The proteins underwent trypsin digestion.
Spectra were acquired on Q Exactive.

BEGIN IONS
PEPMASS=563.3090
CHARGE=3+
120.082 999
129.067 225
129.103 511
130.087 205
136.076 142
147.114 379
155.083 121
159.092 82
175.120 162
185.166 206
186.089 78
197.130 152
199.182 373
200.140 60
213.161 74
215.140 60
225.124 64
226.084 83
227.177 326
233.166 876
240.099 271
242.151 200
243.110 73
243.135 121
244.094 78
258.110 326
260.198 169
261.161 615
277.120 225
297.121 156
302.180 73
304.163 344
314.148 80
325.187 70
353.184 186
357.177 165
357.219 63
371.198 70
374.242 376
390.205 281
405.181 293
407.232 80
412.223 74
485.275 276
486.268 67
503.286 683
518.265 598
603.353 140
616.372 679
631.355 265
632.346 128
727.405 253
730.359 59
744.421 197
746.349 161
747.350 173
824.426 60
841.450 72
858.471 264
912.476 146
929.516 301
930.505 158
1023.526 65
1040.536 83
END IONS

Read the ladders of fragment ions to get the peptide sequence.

With m/z 563.3090 and charge 3+, the precursor has a neutral mass of 1686.905 Da.

y series, C-terminal end first, starting from the mass of water plus a proton (19.018):
y1 147.114: +128.096 = K
y2 260.198: +113.084 = L/I
y3 374.242: +114.044 = N
y4 503.286: +129.044 = E
y5 616.372: +113.086 = L/I
y6 744.421: +128.049 = Q
y7 858.471: +114.050 = N
y8 929.516: +71.045 = A
The gap from the last y ion to the whole peptide (MH+) is 758.40, which corresponds to a stretch that the mass alone does not identify

b ions: N-terminus first, starting mass one proton (1.007):
b2 261.161: +260.154 = a gap consistent with F + L/I
b3 390.205: +129.044 = E
b4 518.265: +128.060 = Q
b5 631.355: +113.090 = L/I

Given the precursor mass, the b ion at 631.355 and the y ion at 929.516 break bonds that are 128.05 apart: Q

Sequence with mass gaps: {260.154}EQLQANQLENLK. Each L may be isoleucine.

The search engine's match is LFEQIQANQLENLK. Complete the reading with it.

Gap 260.154 -> LF (260.152)
Calculated mass 1686.894 Da; observed 1686.905 Da.

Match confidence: 0.99
Identified fragments: imm F at 120.082; y1-H2O at 129.103; y1-NH3 at 130.087; y1 at 147.114; internal-AN at 186.089; internal-LE-CO at 215.140; internal-LE-H2O at 225.124; internal-EN-H2O at 226.084; a2 at 233.166; internal-EQ-H2O at 240.099; internal-QI at 242.151; internal-NQ at 243.110; internal-LE at 243.135; internal-EN at 244.094; internal-EQ at 258.110; y2 at 260.198; b2 at 261.161; internal-FE at 277.120; internal-QAN at 314.148; internal-EQI-H2O at 353.184; internal-LEN at 357.177; y3-NH3 at 357.219; internal-EQI at 371.198; y3 at 374.242; b3 at 390.205; internal-FEQ at 405.181; y4-H2O at 485.275; y4 at 503.286; b4 at 518.265; a5 at 603.353; y5 at 616.372; b5 at 631.355; y6-NH3 at 727.405; y6 at 744.421; y7-NH3 at 841.450; y7 at 858.471; y8-NH3 at 912.476; y8 at 929.516; y9-NH3 at 1040.536